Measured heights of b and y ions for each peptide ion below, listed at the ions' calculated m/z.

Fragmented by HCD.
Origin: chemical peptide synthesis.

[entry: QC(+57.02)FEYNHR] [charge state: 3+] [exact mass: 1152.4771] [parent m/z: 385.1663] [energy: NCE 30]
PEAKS
589.284|999 [y4]
426.221|749 [y3]
175.119|659 [y1]
312.178|539 [y2]
718.327|500 [y5]
295.146|340 [y4++]
433.201|230 [y6++]
359.667|170 [y5++]
156.593|150 [y2++]
213.614|90 [y3++]
289.096|60 [b2]
865.395|50 [y6]
436.165|20 [b3]

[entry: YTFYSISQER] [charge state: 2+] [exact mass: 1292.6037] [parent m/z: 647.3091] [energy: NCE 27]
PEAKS
719.368|999 [y6]
1029.500|899 [y8]
882.432|819 [y7]
519.252|380 [y4]
265.118|290 [b2]
632.336|260 [y5]
1130.548|170 [y9]
412.187|90 [b3]
432.220|60 [y3]
515.254|50 [y8++]
175.119|40 [y1]
304.162|30 [y2]
441.719|20 [y7++]
575.250|20 [b4]
662.282|20 [b5]
565.777|10 [y9++]

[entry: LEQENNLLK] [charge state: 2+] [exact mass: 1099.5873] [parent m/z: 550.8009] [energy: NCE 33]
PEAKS
858.468|999 [y7]
147.113|609 [y1]
730.409|599 [y6]
243.134|569 [b2]
987.511|490 [y8]
601.367|410 [y5]
260.197|360 [y2]
487.324|170 [y4]
373.281|160 [y3]
728.321|100 [b6]
371.193|80 [b3]
244.166|60 [y4++]
429.738|50 [y7++]

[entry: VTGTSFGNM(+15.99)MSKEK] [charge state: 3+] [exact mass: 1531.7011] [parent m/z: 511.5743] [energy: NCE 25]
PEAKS
666.800|999 [y12++]
717.324|729 [y13++]
201.123|200 [b2]
587.765|130 [y10++]
638.289|90 [y11++]
544.249|50 [y9++]
940.423|50 [y8]
147.113|30 [y1]
470.715|20 [y8++]
1087.491|20 [y9]
276.155|10 [y2]
491.282|10 [y4]
629.284|10 [b12++]

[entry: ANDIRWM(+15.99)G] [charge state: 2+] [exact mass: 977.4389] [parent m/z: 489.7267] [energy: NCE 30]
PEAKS
793.366|999 [y6]
565.255|789 [y4]
678.339|609 [y5]
186.087|599 [b2]
301.114|410 [b3]
570.299|200 [b5]
223.075|150 [y2]
907.409|150 [y7]
409.154|130 [y3]
756.379|90 [b6]
454.208|40 [y7++]

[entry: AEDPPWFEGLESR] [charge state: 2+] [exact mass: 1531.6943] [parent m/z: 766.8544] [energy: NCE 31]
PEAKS
609.301|999 [y10++]
1120.542|549 [y9]
837.410|360 [y7]
561.299|280 [y5]
560.775|210 [y9++]
1217.595|200 [y10]
262.151|190 [y2]
690.342|170 [y6]
1023.489|160 [y8]
201.087|140 [b2]
316.114|130 [b3]
175.119|100 [y1]
391.194|40 [y3]
413.167|30 [b4]
510.219|20 [b5]
512.248|20 [y8++]
696.299|20 [b6]
843.367|20 [b7]
1332.622|20 [y11]